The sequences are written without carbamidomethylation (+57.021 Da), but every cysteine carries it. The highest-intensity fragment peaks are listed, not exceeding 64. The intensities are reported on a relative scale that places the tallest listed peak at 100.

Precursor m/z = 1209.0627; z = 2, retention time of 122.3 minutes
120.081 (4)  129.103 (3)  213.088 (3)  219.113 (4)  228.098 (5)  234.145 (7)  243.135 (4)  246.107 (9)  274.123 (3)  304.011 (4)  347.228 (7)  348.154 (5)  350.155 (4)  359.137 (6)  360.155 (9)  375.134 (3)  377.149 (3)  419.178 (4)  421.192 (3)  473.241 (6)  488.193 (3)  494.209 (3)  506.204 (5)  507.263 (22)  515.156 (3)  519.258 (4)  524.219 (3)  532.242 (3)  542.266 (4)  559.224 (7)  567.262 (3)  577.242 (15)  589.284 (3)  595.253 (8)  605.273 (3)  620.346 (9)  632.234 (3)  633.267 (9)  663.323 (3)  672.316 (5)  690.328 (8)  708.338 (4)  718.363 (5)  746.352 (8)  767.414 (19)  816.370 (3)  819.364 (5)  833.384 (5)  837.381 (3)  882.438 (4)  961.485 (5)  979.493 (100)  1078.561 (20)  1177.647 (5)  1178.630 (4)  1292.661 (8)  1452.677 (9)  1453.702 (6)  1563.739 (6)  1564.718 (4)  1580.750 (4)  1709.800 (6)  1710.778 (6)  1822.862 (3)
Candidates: {"TGSMFALEQCDVVPDFLCLSK": "high, 99%"}
Modifications: only the fixed ones
Formula: C105H165N25O34S3
Calculated mass: 2416.1113 Da
Error: -0.2 ppm
Intensity explained: 81%
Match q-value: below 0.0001
Protein: Adenosylmethionine-8-amino-7-oxononanoate aminotransferase (bioA, A0AAI8QI56)
Location: 261-281
Protein's organism: Helicobacter cinaedi
Neutral mass: 2416.111 Da
Ions assigned: F immonium 120.081 | y_1-H2O 129.103 | PD internal 213.088 | FA internal 219.113 | b_3-H2O 228.098 | y_2 234.145 | LE internal 243.135 | b_3 246.107 | LC internal 274.123 | y_3 347.228 | MFA internal 350.155 | b_4-H2O 359.137 | PDF internal 360.155 | CDV internal 375.134 | b_4 377.149 | FLC internal 421.192 | PDFL internal 473.241 | b_5-H2O 506.204 | y_4 507.263 | b_5 524.219 | a_6 567.262 | b_6-H2O 577.242 | b_6 595.253 | y_5 620.346 | PDFLC internal 633.267 | b_7-H2O 690.328 | b_7 708.338 | PDFLCL internal 746.352 | y_6 767.414 | b_8-H2O 819.364 | b_8 837.381 | y_7 882.438 | y_8-H2O 961.485 | y_8 979.493 | y_9 1078.561 | y_10 1177.647 | y_11 1292.661 | y_12 1452.677 | y_13-NH3 1563.739 | y_13 1580.750 | y_14 1709.800 | y_15 1822.862

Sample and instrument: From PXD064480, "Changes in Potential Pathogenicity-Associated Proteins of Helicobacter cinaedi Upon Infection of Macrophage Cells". Source species: Helicobacter cinaedi CCUG 18818 = ATCC BAA-847. Recorded for this sample: strain: ATCC BAA-847. The proteins had been digested by trypsin. Instrument: Q Exactive HF.